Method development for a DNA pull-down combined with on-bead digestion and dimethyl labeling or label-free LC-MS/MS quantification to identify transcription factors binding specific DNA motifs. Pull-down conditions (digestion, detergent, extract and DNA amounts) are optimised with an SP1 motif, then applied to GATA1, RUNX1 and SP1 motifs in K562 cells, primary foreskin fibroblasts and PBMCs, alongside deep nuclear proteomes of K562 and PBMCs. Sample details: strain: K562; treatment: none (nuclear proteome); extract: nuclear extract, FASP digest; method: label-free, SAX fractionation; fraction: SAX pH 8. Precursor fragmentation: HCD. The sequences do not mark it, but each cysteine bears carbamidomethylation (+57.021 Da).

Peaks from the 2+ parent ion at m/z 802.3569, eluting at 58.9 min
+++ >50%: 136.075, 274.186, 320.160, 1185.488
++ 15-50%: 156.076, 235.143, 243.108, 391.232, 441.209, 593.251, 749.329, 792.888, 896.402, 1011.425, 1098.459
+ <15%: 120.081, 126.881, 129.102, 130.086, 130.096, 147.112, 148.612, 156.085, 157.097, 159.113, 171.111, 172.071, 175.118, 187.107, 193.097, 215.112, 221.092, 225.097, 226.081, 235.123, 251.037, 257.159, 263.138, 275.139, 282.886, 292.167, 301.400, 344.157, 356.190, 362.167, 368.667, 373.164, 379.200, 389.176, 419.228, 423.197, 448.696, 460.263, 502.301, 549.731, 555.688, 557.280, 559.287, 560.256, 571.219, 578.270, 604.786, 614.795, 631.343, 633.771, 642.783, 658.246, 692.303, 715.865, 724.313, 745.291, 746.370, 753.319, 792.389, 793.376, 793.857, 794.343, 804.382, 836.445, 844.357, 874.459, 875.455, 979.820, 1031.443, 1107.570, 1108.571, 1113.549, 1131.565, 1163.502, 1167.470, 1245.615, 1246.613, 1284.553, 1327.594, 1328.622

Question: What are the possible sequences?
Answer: {"VGYVSSDFGNHPTSH": "99%"}

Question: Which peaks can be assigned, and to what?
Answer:
136.075 Imm-Y
320.160 b3
1185.488 y11
441.209 y4
243.108 y2
1098.459 y10
156.076 y1
391.232 a4
896.402 y8
593.251 y11^2+
235.143 int YV-28
749.329 y7
1011.425 y9
578.270 y5
642.783 y12^2+
1284.553 y12
724.313 y13^2+
419.228 b4
172.071 int GN
560.256 y5-18
1163.502 b11
344.157 y3
221.092 int GY
1167.470 y11-18
263.138 int YV
423.197 y4-18
129.102 a2
692.303 y6
187.107 int VS
193.097 int GY-28
549.731 y10^2+
633.771 y12-18^2+
225.097 y2-18
448.696 y8^2+
159.113 int VS-28
292.167 a3
120.081 Imm-F
157.097 b2

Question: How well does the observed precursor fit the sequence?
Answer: Referenced to the computed m/z of 802.3604, the error is -4.4 ppm.